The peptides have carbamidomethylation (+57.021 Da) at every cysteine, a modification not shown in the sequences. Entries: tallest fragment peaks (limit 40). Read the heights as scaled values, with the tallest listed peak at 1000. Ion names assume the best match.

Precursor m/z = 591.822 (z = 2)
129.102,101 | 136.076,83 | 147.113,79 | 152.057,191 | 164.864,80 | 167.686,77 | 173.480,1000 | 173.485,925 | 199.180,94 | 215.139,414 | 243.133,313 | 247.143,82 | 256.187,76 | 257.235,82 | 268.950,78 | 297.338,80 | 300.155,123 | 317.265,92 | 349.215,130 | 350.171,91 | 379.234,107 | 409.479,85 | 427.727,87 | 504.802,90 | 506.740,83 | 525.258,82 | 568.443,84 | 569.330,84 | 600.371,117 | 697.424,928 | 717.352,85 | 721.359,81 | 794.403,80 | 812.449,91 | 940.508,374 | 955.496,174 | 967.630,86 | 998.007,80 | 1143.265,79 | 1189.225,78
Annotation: 147.11 = y1 +K, 600.37 = y6, 697.42 = y7 +P, 349.22 = y7^2+, 812.45 = y8 +D, 940.51 = y10 +GA, 243.13 = b2 +LE, 300.16 = b3 +G, 129.10 = y1-H2O, 215.14 = a2, 379.23 = internal-PPAL
Best match: LEGADPPALTAK (near certain)
Modified residues: none; Intensity explained: 39%; Backbone bonds with an ion: 6 of 11; Source protein: Thioredoxin domain-containing protein (CHLRE_04g232602v5, A0A2K3DV02); Residues: 88-99; Organism: Chlamydomonas reinhardtii; Measured neutral mass: 1181.629 Da; Order taken from the database: L1-E2, P7-A11

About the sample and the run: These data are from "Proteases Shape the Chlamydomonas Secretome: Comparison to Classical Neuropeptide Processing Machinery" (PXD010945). Sample origin: Chlamydomonas reinhardtii. The proteins underwent trypsin digestion. For these measurements the instrument was Orbitrap Fusion and fragmentation was done by HCD.